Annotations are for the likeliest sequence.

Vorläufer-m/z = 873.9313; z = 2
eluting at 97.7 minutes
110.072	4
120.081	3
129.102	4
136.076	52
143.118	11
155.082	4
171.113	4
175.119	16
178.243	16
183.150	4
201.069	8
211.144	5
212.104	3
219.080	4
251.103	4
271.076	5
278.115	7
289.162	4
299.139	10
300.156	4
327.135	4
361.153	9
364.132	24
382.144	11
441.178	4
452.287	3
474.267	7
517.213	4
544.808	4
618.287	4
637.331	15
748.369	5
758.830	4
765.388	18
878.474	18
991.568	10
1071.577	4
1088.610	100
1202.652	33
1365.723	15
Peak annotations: 175.119 is y1 +R, 474.267 is y4 +GLE, 637.331 is y5 +Y, 765.388 is y6 +Q, 878.474 is y7 +L, 1088.610 is y9 +PL, 544.808 is y9(2+), 1202.652 is y10 +N, 1365.723 is y11 +Y, 219.080 is b2 +MS, 382.144 is b3 +Y, 748.369 is y6-17, 1071.577 is y9-17, 201.069 is b2-18, 364.132 is b3-18, 143.118 is internal GL-28, 171.113 is internal GL, 183.150 is internal PL-28, 211.144 is internal PL, 212.104 is internal NP, 251.103 is internal SY, 278.115 is internal YN, 299.139 is internal YY-28, 300.156 is internal GLE, 327.135 is internal YY, 441.178 is internal YYN, 452.287 is internal PLLQ, 136.076 is Y immonium
Interpretation: MSYYNPLLQYGLER
Estimated confidence: very high, 99%
Calculated mass: 1745.8447 Da
Intensity explained: 85%
Bonds covered: 9 of 13
Measured neutral mass: 1745.848 Da

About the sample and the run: The sample was prepared from Moorella thermoacetica ATCC 39073. Conditions of this sample: strain: ATCC 39073. For digestion, trypsin was used. For these measurements the instrument was Orbitrap Fusion Lumos and fragmentation was done by HCD.